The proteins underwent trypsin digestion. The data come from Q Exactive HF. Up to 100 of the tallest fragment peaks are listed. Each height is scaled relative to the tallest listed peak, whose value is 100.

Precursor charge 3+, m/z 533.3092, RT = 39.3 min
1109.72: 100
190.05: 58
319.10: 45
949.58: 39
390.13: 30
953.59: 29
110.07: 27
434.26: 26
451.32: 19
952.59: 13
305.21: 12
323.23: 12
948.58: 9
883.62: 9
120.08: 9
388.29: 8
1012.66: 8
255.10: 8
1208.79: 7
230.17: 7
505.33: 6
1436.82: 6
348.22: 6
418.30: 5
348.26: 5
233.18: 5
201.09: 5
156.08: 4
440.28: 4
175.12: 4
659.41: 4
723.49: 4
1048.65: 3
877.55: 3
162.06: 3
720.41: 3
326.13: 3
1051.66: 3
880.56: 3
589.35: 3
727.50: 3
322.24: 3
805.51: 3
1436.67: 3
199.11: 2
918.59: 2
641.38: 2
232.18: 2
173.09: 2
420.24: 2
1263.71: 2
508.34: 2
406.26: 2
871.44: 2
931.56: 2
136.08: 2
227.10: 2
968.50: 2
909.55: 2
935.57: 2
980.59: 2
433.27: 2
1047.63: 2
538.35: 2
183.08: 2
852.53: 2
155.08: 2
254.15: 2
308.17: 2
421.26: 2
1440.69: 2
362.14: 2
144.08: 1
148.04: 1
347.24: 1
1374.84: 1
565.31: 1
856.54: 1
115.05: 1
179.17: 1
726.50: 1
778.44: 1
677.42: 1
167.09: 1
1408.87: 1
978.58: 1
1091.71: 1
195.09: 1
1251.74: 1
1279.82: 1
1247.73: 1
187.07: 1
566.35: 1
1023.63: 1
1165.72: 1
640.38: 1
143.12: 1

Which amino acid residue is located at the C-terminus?
Lysine, written K.

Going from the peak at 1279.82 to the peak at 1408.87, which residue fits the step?
Measured gap 129.05 versus residue mass 129.04: a match to glutamate (E).

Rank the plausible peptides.
[Acetyl]-M[Oxidation]EAVPEK[TMTpro]K[TMTpro]
Conf.: secure

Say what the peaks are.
[(162.06, "a1"), (173.09, "EA-28 internal"), (183.08, "EA-18 internal"), (190.05, "b1"), (199.11, "PE-28 internal"), (201.09, "EA internal"), (227.10, "PE internal"), (255.10, "b2-64"), (305.21, "cleaved tag"), (319.10, "b2"), (326.13, "b3-64"), (362.14, "a3"), (390.13, "b3"), (451.32, "y1"), (659.41, "PEK[TMTpro] internal"), (883.62, "y2"), (1012.66, "y3"), (1091.71, "y4-18"), (1109.72, "y4"), (1208.79, "y5"), (1279.82, "y6"), (1408.87, "y7")]

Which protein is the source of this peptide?
Large ribosomal subunit protein uL30 (Rpl7, P05426), residues 1 to 8; it is shared, with other genes numbering 1.